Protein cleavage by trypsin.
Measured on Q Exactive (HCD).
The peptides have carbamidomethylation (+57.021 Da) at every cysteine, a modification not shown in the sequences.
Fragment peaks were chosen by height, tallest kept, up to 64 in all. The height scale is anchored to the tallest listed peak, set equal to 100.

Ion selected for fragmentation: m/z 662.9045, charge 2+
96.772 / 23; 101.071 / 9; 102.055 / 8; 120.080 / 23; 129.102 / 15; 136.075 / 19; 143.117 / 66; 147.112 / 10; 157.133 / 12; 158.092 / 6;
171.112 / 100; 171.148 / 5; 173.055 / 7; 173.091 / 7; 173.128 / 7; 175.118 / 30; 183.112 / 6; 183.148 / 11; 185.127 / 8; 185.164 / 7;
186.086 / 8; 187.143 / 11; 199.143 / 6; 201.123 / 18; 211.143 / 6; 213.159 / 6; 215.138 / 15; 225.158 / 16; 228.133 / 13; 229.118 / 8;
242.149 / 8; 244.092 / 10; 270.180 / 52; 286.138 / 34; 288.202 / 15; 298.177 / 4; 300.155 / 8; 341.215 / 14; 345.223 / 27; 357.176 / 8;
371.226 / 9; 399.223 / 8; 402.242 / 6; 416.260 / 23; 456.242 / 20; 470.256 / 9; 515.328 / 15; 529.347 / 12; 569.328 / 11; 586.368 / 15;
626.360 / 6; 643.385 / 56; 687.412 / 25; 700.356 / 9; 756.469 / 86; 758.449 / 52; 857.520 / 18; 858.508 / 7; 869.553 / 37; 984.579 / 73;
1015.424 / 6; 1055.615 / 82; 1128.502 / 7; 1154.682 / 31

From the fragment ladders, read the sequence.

A neutral mass of 1323.794 Da follows from the precursor at m/z 662.9045 with charge 2+.

y ions: C-terminus first, starting mass water plus a proton (19.018):
y1 175.118: +156.100 = R
y2 288.202: +113.084 = L/I
y3 345.223: +57.021 = G
y4 416.260: +71.037 = A
y5 529.347: +113.087 = L/I
y6 643.385: +114.038 = N
y7 756.469: +113.084 = L/I
y8 869.553: +113.084 = L/I
y9 984.579: +115.026 = D
y10 1055.615: +71.036 = A
y11 1154.682: +99.067 = V
Going from the last y ion to the whole peptide (MH+): 170.12 = a gap, perhaps A + V, or G + L/I

b series | from N-terminus | start H+ (1.007):
b2 171.112: +170.105 = a gap, perhaps A + V, or G + L/I
b3 270.180: +99.068 = V
b4 341.215: +71.035 = A
b5 456.242: +115.027 = D
b6 569.328: +113.086 = L/I

So far the sequence reads [170.105 Da]VADLLNLAGLR, with masses in place of the unread parts. L = Leu or Ile.

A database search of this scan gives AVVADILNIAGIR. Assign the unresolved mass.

The gap of 170.105 is AV, calculated 170.106.
Peptide mass: 1323.787 Da (calculated).

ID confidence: 90%
Interpreted peaks:
175.118: y1
288.202: y2
345.223: y3
416.260: y4
529.347: y5
643.385: y6
756.469: y7
869.553: y8
984.579: y9
1055.615: y10
1154.682: y11
171.112: b2
270.180: b3
341.215: b4
456.242: b5
569.328: b6
158.092: y1-NH3
626.360: y6-NH3
143.117: a2
157.133: int IA-CO
171.148: int VV-CO
185.127: int IA
199.143: int VV
201.123: int DI-CO
228.133: int LN
229.118: int DI
242.149: int IAG
286.138: int VAD
300.155: int ADI
399.223: int VADI